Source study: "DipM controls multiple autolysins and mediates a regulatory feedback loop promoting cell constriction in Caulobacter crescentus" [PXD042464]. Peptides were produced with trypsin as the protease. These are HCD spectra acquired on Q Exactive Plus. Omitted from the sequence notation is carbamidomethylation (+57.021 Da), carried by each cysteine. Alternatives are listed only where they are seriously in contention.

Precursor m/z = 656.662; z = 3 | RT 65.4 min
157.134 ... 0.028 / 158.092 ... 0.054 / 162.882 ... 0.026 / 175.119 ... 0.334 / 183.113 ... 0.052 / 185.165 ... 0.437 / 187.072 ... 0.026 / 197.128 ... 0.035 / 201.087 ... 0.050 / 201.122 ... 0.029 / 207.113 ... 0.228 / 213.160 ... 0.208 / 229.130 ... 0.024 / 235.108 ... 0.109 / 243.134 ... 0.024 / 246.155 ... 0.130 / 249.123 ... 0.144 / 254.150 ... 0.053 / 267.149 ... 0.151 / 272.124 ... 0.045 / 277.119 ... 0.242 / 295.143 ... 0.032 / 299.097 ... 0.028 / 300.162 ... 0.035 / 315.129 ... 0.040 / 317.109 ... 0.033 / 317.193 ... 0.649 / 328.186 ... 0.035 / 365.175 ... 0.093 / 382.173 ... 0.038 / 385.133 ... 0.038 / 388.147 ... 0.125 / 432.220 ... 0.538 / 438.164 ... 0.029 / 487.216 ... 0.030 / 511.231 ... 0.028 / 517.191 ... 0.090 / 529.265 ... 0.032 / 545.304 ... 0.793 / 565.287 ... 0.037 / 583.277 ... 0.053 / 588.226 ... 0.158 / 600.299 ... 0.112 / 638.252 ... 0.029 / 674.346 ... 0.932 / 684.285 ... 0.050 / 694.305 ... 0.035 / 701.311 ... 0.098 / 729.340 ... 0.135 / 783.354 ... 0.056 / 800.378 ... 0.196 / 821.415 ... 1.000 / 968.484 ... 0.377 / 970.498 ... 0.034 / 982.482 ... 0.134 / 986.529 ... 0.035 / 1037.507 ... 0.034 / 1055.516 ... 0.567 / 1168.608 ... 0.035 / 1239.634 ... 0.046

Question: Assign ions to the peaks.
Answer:
- y1+ +R, 175.12
- y2+ +A, 246.16
- y3+ +A, 317.19
- y4+ +D, 432.22
- y5+ +L, 545.30
- y6+ +E, 674.35
- y7+ +F, 821.42
- y8+ +F, 968.48
- y9+ +S, 1055.52
- y10+ +L, 1168.61
- y11+ +A, 1239.63
- b2+ +LV, 213.16
- b3+ +D, 328.19
- b5+ +SN, 529.27
- b6+ +A, 600.30
- b7+ +E, 729.34
- b8+ +A, 800.38
- y1-NH3+, 158.09
- y2-NH3+, 229.13
- y9-H2O+, 1037.51
- b6-NH3+, 583.28
- b8-NH3+, 783.35
- b10-H2O+, 982.48
- a2+, 185.17
- int. LS-H2O, 183.11
- int. DA, 187.07
- int. AE, 201.09
- int. LS, 201.12
- int. SF-CO, 207.11
- int. SF, 235.11
- int. EL, 243.13
- int. FE-CO, 249.12
- int. FF-CO, 267.15
- int. AEA, 272.12
- int. FE, 277.12
- int. FF, 295.14
- int. DSN-H2O, 299.10
- int. NAE, 315.13
- int. DSN, 317.11
- int. SFF, 382.17
- int. DSNA, 388.15

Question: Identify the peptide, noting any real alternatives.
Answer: LVDSNAEALSFFELDAAR [99%]